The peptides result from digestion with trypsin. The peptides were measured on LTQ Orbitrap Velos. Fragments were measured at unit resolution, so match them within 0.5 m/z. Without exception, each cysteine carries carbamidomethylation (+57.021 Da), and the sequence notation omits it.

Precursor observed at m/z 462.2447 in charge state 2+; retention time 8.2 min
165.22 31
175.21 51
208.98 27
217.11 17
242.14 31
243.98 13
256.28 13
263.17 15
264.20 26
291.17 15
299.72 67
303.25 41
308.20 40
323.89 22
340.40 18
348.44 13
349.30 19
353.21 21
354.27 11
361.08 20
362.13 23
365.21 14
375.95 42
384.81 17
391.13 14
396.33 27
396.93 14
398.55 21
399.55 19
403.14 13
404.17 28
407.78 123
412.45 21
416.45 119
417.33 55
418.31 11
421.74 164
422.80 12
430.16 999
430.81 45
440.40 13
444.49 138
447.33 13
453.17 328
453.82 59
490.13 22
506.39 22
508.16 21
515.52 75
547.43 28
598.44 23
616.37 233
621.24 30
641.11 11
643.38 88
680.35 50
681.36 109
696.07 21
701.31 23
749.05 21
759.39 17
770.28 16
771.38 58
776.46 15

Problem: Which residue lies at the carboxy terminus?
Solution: The residue is arginine (R).

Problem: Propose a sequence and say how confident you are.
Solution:
1. M(ox)CTVIKR [confident, 99%]

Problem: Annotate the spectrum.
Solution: 175.21 (y1), 303.25 (y2), 308.20 (b2), 416.45 (y3), 453.17 (precursor-H2O++), 508.16 (b4), 515.52 (y4), 598.44 (y5-H2O), 616.37 (y5), 621.24 (b5)

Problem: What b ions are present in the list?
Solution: b2, b4 and b5.

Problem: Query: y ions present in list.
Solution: y1, y2, y3, y4 and y5.

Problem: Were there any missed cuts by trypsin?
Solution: It contains 1, located after K6.